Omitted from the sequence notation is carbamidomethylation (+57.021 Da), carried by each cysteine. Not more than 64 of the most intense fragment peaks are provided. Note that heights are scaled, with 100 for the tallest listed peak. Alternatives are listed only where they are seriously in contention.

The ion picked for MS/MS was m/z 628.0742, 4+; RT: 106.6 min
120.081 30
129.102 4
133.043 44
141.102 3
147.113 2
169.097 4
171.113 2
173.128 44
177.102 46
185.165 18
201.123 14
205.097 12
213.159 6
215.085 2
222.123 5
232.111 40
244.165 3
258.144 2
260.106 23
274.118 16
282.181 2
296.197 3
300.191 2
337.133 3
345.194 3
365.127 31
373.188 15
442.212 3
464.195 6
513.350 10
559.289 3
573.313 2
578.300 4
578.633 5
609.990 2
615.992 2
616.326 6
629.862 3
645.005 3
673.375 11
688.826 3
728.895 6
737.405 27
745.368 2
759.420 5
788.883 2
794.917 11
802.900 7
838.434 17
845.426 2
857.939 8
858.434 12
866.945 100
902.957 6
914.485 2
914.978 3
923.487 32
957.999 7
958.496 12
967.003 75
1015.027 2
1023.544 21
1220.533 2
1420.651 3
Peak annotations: 147.113 y1 +K, 244.165 y2 +P, 513.350 y4 +RL, 759.420 y6 +MD, 573.313 y9(2+) +RMV, 629.862 y10(2+) +I, 673.375 y11(2+) +S, 737.405 y12(2+) +Q, 794.917 y13(2+) +D, 838.434 y14(2+) +S, 559.289 y14(3+), 866.945 y15(2+) +G, 578.300 y15(3+), 923.487 y16(2+) +L, 615.992 y16(3+), 967.003 y17(2+) +S, 645.005 y17(3+), 1023.544 y18(2+) +I, 205.097 b2 +GF, 365.127 b3 +C, 464.195 b4 +V, 129.102 y1-H2O, 728.895 y12-NH3(2+), 857.939 y15-H2O(2+), 858.434 y15-NH3(2+), 914.485 y16-H2O(2+), 914.978 y16-NH3(2+), 957.999 y17-H2O(2+), 958.496 y17-NH3(2+), 1015.027 y18-NH3(2+), 177.102 a2, 337.133 a3, 171.113 LG internal, 173.128 IS-CO internal, 185.165 VI-CO internal, 201.123 IS internal, 213.159 VI internal, 232.111 CV-CO internal, 258.144 SLG internal, 260.106 CV internal, 282.181 VIS-H2O internal, 300.191 VIS internal, 373.188 CVI internal, 120.081 immonium F, 133.043 immonium C(cam), 578.633 y15(3+) M+1
Best hit: GFCVISLGSDQSIRMVMDRLPK
Confidence: very high, 99%
Alternative assignments: nothing close
PTMs: only the fixed ones
Chemical formula: C107H181N31O32S3
Calculated mass: 2508.2651 Da
Backbone bonds with an ion: 16 of 21
Protein: Cleavage and polyadenylation specificity factor subunit 6 (LOC113500207, A0A7E5W943)
Location: 128-149
Precursor neutral mass: 2508.268 Da
Residues the ladder does not order: G1-F2, R14-V16, M17-D18, R19-L20

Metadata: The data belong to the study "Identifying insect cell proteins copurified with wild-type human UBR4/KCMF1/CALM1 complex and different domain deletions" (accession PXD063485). The sample derives from Trichoplusia ni. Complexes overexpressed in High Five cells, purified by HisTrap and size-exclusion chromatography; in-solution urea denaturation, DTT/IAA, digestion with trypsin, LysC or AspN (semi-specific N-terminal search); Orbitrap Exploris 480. Experimental condition: strain: High Five cells; material: purified recombinant human UBR4/KCMF1/CALM1 complex with copurified insect proteins; extract: HisTrap affinity and size-exclusion purification. Protease for the digest: trypsin. The mass spectrometer used was Orbitrap Exploris 480, with HCD as the fragmentation method.